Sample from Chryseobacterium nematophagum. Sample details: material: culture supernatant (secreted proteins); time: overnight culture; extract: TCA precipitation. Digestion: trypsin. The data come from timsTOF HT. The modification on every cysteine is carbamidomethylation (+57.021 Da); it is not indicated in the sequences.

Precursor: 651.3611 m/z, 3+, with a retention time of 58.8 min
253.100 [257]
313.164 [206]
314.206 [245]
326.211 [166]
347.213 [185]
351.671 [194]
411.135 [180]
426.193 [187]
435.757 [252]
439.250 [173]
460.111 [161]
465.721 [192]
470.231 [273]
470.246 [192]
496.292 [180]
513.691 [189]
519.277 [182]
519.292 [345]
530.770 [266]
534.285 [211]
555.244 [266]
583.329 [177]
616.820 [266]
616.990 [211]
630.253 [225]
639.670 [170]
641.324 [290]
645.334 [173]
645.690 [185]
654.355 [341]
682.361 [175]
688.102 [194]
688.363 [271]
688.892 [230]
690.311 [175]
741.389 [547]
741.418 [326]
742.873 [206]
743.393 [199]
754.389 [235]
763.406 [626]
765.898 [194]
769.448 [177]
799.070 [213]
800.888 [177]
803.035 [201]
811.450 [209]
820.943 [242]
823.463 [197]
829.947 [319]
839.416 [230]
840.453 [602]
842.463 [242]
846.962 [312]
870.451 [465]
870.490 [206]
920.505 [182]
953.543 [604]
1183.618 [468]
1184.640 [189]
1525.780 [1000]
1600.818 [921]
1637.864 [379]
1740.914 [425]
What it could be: {"IVTLN(deam)GGITEIVSALGHEK": "probable, 95%"}
Mods: deamidation on N5; Formula: C86H146N22O29; Calculated monoisotopic mass: 1951.0626 Da; Intensity explained: 36%; Cleavages seen: 11 of 18; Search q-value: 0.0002; Protein: Hemin ABC transporter substrate-binding protein (D1632_13135, A0A3M7L7H0); Position in protein: 42-60; Organism: Chryseobacterium nematophagum; Precursor neutral mass: 1951.061 Da
Fragment annotation: b3 314.21; y4 470.23; y5 583.33; precursor-NH3+++ 645.69; y6 654.36; y7 741.39; y15-H2O++ 754.39; y15++ 763.41; b8 769.45; b17-H2O++ 829.95; y8 840.45; y17++ 870.45; b9 870.49; y9 953.54; y11 1183.62; y15 1525.78